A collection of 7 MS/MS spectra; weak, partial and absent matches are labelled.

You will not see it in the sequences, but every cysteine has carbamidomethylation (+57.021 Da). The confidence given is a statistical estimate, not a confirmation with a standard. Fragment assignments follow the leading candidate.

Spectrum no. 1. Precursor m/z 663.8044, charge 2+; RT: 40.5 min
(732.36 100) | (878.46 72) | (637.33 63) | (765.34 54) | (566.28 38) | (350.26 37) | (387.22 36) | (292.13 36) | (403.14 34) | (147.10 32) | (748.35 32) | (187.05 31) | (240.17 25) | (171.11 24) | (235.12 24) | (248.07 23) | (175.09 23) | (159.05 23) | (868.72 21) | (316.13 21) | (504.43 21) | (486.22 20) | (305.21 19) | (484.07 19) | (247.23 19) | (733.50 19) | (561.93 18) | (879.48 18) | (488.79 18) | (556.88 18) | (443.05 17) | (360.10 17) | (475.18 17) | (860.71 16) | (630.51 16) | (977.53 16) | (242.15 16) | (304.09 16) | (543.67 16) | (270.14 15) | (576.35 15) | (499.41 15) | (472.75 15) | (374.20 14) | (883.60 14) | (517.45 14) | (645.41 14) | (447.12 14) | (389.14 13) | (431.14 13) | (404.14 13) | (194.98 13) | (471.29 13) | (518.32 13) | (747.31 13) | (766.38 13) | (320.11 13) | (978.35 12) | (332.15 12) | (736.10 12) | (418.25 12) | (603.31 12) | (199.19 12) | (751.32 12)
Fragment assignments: no assignments
Top candidate: unknown

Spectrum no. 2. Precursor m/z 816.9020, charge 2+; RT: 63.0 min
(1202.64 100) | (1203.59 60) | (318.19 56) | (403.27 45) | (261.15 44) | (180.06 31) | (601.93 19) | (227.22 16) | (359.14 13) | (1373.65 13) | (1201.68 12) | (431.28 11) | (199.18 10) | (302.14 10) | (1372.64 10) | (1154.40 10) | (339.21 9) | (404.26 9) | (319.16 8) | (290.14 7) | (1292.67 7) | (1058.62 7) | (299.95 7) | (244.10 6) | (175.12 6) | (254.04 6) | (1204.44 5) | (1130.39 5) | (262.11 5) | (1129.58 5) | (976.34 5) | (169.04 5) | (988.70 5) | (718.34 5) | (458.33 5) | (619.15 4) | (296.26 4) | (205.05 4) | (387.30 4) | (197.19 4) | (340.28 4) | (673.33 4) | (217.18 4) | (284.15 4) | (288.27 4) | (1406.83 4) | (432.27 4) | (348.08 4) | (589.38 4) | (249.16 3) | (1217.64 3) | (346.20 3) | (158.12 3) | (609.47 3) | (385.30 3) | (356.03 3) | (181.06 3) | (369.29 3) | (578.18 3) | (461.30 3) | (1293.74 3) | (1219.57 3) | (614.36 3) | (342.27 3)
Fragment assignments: 175.12: y1, 288.27: y2, 458.33: y4, 589.38: y5, 718.34: y6, 1202.64: y10, 601.93: y10(2+), 1372.64: y12, 261.15: b2, 318.19: b3, 431.28: b4, 158.12: y1-NH3, 244.10: b2-NH3, 290.14: a3, 403.27: a4, 432.27: b4 13C, 1203.59: y10 13C
Top candidate: IM(+15.99)GIPEEEQ(+0.98)MGLLR
Match confidence: 98%

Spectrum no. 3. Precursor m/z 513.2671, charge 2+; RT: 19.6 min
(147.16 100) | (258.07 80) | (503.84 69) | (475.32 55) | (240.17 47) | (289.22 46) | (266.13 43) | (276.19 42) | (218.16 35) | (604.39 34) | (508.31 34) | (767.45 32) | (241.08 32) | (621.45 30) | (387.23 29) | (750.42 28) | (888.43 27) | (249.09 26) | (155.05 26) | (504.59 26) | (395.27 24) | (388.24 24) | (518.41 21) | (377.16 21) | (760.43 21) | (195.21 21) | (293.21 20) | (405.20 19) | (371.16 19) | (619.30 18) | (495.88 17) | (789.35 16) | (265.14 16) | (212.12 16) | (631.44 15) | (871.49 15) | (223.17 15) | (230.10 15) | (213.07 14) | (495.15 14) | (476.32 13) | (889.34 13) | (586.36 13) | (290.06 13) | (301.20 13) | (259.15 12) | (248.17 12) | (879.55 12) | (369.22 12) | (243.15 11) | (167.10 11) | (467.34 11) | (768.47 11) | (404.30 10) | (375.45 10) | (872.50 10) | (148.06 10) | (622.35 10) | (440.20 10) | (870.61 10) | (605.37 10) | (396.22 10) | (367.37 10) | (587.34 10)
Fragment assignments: 147.16: y1, 276.19: y2, 405.20: y3, 518.41: y4, 631.44: y5, 760.43: y6, 888.43: y7, 266.13: b2, 395.27: b3, 508.31: b4, 621.45: b5, 750.42: b6, 879.55: b7, 387.23: y3-H2O, 871.49: y7-NH3, 248.17: b2-H2O, 249.09: b2-NH3, 377.16: b3-H2O, 604.39: b5-NH3, 503.84: precursor-H2O(2+), 605.37: b5-NH3 13C, 622.35: b5 13C, 872.50: y7-NH3 13C, 889.34: y7 13C
Top candidate: HQQ(+0.98)LLEEK
Match confidence: 99%

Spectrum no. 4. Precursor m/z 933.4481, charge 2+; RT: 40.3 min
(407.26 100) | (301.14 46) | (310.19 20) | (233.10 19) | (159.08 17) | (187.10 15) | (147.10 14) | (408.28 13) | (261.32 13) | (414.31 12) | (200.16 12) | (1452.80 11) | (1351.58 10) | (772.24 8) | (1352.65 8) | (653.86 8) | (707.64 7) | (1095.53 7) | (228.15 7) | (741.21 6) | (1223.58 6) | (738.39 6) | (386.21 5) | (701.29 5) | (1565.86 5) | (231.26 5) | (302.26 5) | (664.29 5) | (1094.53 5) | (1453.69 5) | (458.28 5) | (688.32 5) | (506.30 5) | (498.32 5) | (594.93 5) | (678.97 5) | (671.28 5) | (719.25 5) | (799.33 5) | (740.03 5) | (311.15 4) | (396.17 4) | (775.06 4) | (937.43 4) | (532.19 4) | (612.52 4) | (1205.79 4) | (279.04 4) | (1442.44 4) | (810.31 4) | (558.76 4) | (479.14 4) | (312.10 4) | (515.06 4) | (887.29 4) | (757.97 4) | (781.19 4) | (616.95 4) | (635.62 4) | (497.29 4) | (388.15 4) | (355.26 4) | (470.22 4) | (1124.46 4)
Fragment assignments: 147.10: y1, 310.19: y2, 407.26: y3, 506.30: y4, 664.29: y6, 1094.53: y10, 1351.58: y12, 1452.80: y13, 1565.86: y14, 187.10: b2, 301.14: b3, 414.31: b4, 887.29: b8, 396.17: b4-H2O, 497.29: b5-H2O, 498.32: b5-NH3, 159.08: a2, 386.21: a4, 408.28: y3 13C, 1352.65: y12 13C, 1453.69: y13 13C
Top candidate: SVNLTEQN(+0.98)SNNSAVPYK
Match confidence: 65%
Runners-up: SVNLTEQNSNN(+0.98)SAVPYK - 20%; SVNLTEQNSN(+0.98)NSAVPYK - 10%
Too few site-determining ions to place the modification firmly.

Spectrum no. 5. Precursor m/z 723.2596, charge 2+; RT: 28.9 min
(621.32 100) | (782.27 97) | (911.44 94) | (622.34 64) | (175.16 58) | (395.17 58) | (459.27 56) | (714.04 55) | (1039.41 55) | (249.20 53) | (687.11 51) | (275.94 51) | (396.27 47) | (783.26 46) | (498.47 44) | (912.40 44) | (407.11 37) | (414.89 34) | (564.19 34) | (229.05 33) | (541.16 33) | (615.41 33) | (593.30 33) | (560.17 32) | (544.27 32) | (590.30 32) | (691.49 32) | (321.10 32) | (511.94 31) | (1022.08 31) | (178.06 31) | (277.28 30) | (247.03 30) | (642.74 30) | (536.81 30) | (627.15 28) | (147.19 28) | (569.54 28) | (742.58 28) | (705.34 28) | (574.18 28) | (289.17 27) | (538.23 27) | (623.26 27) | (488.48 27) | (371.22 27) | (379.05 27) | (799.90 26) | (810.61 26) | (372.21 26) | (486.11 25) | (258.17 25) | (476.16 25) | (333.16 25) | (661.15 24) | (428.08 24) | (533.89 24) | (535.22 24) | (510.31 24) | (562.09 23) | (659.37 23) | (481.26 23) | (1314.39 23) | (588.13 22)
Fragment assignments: no assignments
Top candidate: none found

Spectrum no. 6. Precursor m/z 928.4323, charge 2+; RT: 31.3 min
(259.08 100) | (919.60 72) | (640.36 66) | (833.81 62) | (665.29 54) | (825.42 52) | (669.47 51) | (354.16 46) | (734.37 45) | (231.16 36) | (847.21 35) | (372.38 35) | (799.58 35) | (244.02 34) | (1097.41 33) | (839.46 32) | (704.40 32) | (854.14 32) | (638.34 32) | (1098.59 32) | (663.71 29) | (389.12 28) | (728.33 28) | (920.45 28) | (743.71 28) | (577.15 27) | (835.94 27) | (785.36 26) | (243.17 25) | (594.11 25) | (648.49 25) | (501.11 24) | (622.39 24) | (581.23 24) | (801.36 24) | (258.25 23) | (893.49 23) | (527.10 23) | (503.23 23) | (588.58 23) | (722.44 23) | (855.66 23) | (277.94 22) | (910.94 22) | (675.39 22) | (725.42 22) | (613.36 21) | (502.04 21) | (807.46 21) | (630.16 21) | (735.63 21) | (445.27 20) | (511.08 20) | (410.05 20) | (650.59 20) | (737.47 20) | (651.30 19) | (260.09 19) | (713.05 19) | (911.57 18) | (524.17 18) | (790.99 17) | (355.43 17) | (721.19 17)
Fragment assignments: 389.12: y3, 503.23: y4, 640.36: y5, 839.46: y7, 1097.41: y9, 799.58: y13(2+), 259.08: b2, 372.38: b3, 501.11: b4, 630.16: b5, 622.39: y5-H2O, 354.16: b3-H2O, 613.36: b5-NH3, 231.16: a2, 919.60: precursor-H2O(2+)
Top candidate: EQ(+0.98)LEEEEEAKHNLEK
Match confidence: 98%

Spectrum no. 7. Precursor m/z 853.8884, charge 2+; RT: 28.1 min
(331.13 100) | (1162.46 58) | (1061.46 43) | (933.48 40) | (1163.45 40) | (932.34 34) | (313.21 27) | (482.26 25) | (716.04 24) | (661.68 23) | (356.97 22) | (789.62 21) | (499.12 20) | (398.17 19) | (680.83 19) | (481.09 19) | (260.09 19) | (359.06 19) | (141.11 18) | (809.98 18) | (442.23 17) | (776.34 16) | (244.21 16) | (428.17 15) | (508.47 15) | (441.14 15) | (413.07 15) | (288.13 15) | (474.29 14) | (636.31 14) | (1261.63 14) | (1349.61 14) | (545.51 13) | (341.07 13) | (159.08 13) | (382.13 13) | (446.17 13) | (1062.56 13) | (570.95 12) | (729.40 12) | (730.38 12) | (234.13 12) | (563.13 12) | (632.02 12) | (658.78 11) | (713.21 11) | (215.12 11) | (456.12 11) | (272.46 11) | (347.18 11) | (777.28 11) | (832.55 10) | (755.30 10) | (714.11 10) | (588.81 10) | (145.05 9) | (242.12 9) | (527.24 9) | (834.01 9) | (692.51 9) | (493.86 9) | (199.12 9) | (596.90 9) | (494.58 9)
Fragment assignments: 234.13: y2, 331.13: y3, 776.34: y7, 932.34: y9, 1061.46: y10, 1162.46: y11, 1261.63: y12, 359.06: b4, 446.17: b5, 442.23: y4-NH3, 341.07: b4-H2O, 428.17: b5-H2O, 527.24: b6-H2O, 159.08: a2, 777.28: y7 13C, 1062.56: y10 13C, 1163.45: y11 13C
Top candidate: ADGN(+0.98)SVTQ(+0.98)GVDTTQPSK
Match confidence: 95%

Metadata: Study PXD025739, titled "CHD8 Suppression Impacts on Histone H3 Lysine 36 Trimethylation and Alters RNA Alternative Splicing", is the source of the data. The sample originates from Homo sapiens. The peptides result from digestion with trypsin. Recorded with HCD fragmentation (instrument: Orbitrap Fusion). Fragment tolerance: 0.5 m/z.